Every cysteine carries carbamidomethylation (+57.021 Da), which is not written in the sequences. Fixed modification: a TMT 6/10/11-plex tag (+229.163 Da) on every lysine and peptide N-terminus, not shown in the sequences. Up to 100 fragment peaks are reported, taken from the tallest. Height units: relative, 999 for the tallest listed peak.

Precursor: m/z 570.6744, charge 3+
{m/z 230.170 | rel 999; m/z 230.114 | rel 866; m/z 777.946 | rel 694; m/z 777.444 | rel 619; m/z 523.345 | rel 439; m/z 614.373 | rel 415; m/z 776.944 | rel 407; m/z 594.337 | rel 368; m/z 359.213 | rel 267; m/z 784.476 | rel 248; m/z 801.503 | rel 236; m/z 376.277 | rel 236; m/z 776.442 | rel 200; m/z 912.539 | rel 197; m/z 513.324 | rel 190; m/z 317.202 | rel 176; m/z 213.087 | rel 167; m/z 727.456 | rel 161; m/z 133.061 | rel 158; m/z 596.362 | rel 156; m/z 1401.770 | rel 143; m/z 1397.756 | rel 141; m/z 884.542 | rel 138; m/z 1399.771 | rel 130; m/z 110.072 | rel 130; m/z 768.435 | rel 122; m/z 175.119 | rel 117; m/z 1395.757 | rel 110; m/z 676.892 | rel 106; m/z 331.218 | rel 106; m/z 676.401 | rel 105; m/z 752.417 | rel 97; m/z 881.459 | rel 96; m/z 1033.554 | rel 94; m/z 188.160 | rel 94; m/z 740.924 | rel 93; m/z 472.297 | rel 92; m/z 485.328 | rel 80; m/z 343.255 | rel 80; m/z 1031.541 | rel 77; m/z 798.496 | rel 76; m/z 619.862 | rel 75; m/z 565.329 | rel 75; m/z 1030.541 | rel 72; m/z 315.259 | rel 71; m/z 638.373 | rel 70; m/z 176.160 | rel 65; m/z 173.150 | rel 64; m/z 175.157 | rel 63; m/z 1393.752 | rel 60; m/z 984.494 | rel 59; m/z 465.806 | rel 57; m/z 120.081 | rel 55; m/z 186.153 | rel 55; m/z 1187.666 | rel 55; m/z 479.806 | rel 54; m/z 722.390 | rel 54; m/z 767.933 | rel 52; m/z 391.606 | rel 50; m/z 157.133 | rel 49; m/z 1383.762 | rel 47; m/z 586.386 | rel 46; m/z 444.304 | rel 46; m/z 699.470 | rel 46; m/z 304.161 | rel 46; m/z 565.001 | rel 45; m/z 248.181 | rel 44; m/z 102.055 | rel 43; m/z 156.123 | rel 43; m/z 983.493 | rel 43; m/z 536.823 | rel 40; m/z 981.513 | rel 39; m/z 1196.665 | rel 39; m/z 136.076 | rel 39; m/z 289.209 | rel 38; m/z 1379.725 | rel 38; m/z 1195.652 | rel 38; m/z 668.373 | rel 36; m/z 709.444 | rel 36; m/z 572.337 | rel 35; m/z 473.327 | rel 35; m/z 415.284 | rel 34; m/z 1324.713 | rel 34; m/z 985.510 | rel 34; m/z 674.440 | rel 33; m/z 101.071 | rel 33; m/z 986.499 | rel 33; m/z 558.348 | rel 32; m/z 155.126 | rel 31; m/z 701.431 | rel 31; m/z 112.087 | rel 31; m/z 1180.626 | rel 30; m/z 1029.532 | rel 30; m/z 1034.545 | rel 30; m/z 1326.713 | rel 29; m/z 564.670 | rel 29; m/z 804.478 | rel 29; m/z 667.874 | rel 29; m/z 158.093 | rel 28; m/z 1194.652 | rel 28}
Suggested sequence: EIKENDFK [0.99]
Modifications: only the fixed ones
Calculated monoisotopic mass: 1708.9968 Da
Precursor mass error: +2.7 ppm
Matched intensity: 28%
Protein's organism: Homo sapiens
Residues the ladder does not order: none
Ion assignments: 102.055 (imm(E)); 120.081 (imm(F)); 230.170 (tag ion); 331.218 (a1+); 359.213 (b1+); 376.277 (y1+); 415.284 (b3++); 444.304 (a2+); 472.297 (b2+); 479.806 (b4++); 523.345 (y2+); 536.823 (b5++); 564.670 (precursor-H2O+++); 565.001 (precursor-NH3+++); 594.337 (b6++); 619.862 (y6++); 638.373 (y3+); 667.874 (b7++); 668.373 (b7++ isotope); 676.401 (y7++); 752.417 (y4+); 881.459 (y5+); 1187.666 (b6+)

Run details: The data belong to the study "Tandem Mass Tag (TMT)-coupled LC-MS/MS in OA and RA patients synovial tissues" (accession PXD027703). The sample material stems from Homo sapiens. Conditions of this sample: run type: fraction series; material: synovial tissue; mixed groups: rheumatoid arthritis pools and osteoarthritis pools; extract: high pH reversed-phase peptide fraction. The sample was digested using trypsin. For these measurements the instrument was Q Exactive and fragmentation was done by HCD.